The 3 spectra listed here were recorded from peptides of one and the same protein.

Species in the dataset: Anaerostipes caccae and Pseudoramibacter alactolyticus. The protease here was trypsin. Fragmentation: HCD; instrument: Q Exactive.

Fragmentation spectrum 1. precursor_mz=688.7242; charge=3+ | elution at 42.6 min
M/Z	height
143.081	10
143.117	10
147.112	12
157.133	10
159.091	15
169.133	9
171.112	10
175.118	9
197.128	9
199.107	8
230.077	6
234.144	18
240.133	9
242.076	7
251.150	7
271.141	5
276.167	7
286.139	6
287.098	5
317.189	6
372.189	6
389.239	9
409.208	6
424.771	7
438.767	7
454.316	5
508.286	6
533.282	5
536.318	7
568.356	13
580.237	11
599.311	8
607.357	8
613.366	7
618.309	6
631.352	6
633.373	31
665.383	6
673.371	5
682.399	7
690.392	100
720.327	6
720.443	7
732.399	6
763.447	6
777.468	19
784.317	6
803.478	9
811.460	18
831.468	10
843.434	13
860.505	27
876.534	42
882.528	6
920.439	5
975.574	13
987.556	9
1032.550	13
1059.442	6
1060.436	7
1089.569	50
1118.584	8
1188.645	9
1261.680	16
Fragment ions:
143.117 → IG-CO internal
171.112 → IG internal
175.118 → y1
230.077 → GGD internal
240.133 → b2-H2O
251.150 → HI internal
276.167 → y2
286.139 → DGI internal
287.098 → GGDG internal
317.189 → y5++
389.239 → b7++
438.767 → b8++
508.286 → b4
536.318 → y4
607.357 → b5
631.352 → b13++
633.373 → y5
673.371 → y6-NH3
690.392 → y6
720.443 → b6
777.468 → b7
803.478 → y7
860.505 → y8
876.534 → b8
1032.550 → y10
1089.569 → y11
1188.645 → y12
1261.680 → b13
Candidates, best first:
- KEHIVIGVVGGDGIGPFITR (0.99)

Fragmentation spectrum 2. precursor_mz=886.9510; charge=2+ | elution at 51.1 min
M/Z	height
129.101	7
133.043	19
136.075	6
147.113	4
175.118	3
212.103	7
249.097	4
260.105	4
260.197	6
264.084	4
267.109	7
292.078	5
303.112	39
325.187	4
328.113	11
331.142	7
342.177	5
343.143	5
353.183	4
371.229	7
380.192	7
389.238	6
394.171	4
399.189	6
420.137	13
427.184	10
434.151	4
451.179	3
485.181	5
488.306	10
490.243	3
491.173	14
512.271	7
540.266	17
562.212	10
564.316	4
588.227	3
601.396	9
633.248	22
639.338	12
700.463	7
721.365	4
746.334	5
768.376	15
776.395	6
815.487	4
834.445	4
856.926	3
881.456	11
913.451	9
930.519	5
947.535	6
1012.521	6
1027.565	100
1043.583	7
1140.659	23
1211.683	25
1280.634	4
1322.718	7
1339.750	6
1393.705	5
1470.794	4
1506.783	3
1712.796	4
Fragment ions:
129.101 → y1-H2O
133.043 → imm(C(cam))
147.113 → y1
260.105 → MQ internal
260.197 → y2
264.084 → C(cam)M-CO internal
292.078 → C(cam)M internal
303.112 → b3
328.113 → PDD internal
331.142 → MQA internal
371.229 → y3-H2O
389.238 → y3
420.137 → C(cam)MQ internal
427.184 → PDDV internal
434.151 → b4
488.306 → y4
491.173 → AC(cam)MQ internal
540.266 → PDDVL internal
562.212 → b5
601.396 → y5
633.248 → b6
639.338 → PDDVLV internal
700.463 → y6
746.334 → b7
815.487 → y7
930.519 → y8
1027.565 → y9
1140.659 → y10
1211.683 → y11
1322.718 → y12-NH3
1339.750 → y12
1470.794 → y13
Candidates, best first:
- AAC(cam)MQAIPDDVLVELK (0.99)

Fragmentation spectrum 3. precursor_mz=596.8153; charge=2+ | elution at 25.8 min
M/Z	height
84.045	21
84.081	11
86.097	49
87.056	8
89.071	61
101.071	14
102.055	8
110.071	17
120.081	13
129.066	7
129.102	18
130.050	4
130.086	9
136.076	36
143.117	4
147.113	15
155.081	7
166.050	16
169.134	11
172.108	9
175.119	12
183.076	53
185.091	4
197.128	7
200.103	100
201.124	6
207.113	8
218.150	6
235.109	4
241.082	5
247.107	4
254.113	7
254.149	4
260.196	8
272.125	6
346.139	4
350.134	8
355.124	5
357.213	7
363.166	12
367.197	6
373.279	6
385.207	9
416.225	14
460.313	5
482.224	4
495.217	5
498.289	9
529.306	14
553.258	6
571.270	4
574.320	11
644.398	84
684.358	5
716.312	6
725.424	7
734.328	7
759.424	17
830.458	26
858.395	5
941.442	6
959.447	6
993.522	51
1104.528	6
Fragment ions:
84.045 → imm(Q-NH3)
84.081 → imm(K-NH3)
86.097 → imm(L/I)
101.071 → imm(Q)
129.102 → y1-H2O
130.086 → y1-NH3
136.076 → imm(Y)
147.113 → y1
172.108 → a2
183.076 → b2-NH3
185.091 → PS internal
200.103 → b2
201.124 → SI internal
207.113 → YA-CO internal
235.109 → YA internal
254.113 → PSS-H2O internal
260.196 → y2
272.125 → PSS internal
346.139 → b3-NH3
350.134 → YAD internal
363.166 → b3
373.279 → y3
385.207 → PSSI internal
460.313 → y4
498.289 → PSSII internal
644.398 → y6
759.424 → y7
830.458 → y8
993.522 → y9
Candidates, best first:
- AQYADPSSIIK (0.99)

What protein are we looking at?
Dehydrogenase, isocitrate/isopropylmalate family (HMP0721_0767, E6MFI4, Pseudoramibacter alactolyticus).

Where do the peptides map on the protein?
KEHIVIGVVGGDGIGPFITR (48-67), AACMQAIPDDVLVELK (100-115), AQYADPSSIIK (329-339).

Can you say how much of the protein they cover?
Residues covered: 47; residues in the protein: 407; coverage: 12%.